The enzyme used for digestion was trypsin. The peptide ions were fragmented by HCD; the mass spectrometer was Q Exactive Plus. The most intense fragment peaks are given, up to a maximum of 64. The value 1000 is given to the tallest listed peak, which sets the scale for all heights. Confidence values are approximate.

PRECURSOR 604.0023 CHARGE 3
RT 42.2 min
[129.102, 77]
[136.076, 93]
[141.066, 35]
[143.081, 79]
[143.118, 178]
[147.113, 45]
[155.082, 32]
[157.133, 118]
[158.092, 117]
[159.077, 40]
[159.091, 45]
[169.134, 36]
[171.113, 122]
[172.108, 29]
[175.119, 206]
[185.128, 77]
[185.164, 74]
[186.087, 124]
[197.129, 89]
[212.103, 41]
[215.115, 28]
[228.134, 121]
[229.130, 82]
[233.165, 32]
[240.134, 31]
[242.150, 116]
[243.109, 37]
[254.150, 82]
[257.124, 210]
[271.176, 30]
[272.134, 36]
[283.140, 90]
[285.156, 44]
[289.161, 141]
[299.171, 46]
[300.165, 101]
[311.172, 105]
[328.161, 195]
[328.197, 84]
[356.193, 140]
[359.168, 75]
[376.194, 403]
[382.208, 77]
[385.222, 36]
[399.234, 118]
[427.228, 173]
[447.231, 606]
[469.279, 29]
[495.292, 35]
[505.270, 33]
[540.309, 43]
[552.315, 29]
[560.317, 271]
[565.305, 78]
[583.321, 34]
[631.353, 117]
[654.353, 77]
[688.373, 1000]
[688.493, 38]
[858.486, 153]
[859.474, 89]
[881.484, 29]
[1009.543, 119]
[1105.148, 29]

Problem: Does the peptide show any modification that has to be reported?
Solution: None.

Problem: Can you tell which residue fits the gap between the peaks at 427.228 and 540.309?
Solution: For a gap of 113.081, the match is leucine or isoleucine (L/I), with residue mass 113.084.

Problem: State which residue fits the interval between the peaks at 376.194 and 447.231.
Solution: Subtraction gives 71.037, which matches the residue mass of alanine (A) (71.037).

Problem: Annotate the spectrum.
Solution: [(141.066, "internal AS-H2O"), (143.081, "b2+"), (143.118, "internal AV-CO"), (157.133, "internal AL-CO"), (158.092, "y1-NH3+"), (159.077, "internal AS"), (171.113, "internal AV"), (172.108, "a3+"), (175.119, "y1+"), (185.128, "internal AL"), (186.087, "internal AGG"), (215.115, "y2-NH3+"), (228.134, "internal GAV"), (229.130, "a4+"), (242.150, "internal AGI"), (243.109, "internal GGAG"), (257.124, "b4+"), (272.134, "y3-NH3+"), (285.156, "internal GGAV"), (289.161, "y3+"), (299.171, "internal LGGA"), (300.165, "a5+"), (328.161, "b5+"), (359.168, "y4-NH3+"), (376.194, "y4+"), (399.234, "a6+"), (427.228, "b6+"), (447.231, "y5+"), (540.309, "b7+"), (560.317, "y6+"), (631.353, "y7+"), (654.353, "b9+"), (688.373, "y8+"), (858.486, "y10+"), (881.484, "b12+"), (1009.543, "b14+")]

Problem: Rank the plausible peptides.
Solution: AAGGAVIGGLGGAGIGALASGGR
Estimated probability: 99%

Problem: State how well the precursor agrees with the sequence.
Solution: Error in ppm: -0.3 (calculated m/z 604.0025).

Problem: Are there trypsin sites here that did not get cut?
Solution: No site was missed.

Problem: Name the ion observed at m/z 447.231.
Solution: m/z 447.231 is labelled y5+, which refers to the last 5 residues (ASGGR), charge 1+.